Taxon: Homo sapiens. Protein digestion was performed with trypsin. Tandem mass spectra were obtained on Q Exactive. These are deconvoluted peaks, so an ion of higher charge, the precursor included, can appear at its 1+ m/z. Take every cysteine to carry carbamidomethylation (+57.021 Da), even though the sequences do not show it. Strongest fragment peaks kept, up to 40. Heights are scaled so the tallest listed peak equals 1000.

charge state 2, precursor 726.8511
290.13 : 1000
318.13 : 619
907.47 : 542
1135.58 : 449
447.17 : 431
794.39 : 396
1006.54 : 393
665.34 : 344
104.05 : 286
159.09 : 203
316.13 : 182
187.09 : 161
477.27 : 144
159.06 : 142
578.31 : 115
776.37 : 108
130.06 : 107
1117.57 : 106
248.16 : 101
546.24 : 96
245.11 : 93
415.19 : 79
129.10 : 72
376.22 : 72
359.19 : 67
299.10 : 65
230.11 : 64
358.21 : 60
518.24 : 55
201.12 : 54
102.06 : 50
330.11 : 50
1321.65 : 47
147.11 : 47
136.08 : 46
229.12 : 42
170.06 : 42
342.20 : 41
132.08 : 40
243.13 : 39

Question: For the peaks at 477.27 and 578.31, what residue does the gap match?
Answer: The peaks are 101.04 apart, matching threonine (T) with residue mass 101.05.

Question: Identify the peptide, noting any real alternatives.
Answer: MWEVLESTTQTK
Probability: 90%
Runners-up: none close

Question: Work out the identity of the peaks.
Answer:
  102.06 immonium E
  104.05 immonium M
  129.10 y1-H2O+
  147.11 y1+
  159.09 immonium W
  201.12 internal EV-CO
  229.12 internal EV
  230.11 internal TQ
  243.13 internal LE
  248.16 y2+
  290.13 a2+
  316.13 internal WE
  318.13 b2+
  342.20 internal EVL
  358.21 y3-H2O+
  359.19 y3-NH3+
  376.22 y3+
  415.19 internal WEV
  447.17 b3+
  477.27 y4+
  518.24 a4+
  546.24 b4+
  578.31 y5+
  665.34 y6+
  776.37 y7-H2O+
  794.39 y7+
  907.47 y8+
  1006.54 y9+
  1117.57 y10-H2O+
  1135.58 y10+
  1321.65 y11+

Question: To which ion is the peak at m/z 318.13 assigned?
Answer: m/z 318.13 represents b2+, namely the first 2 residues (MW), charge 1+.

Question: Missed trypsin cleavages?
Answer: There are none.

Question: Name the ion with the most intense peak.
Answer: The peak at m/z 290.13 is assigned to a2+, which represents the first 2 residues (MW), charge 1+, minus CO.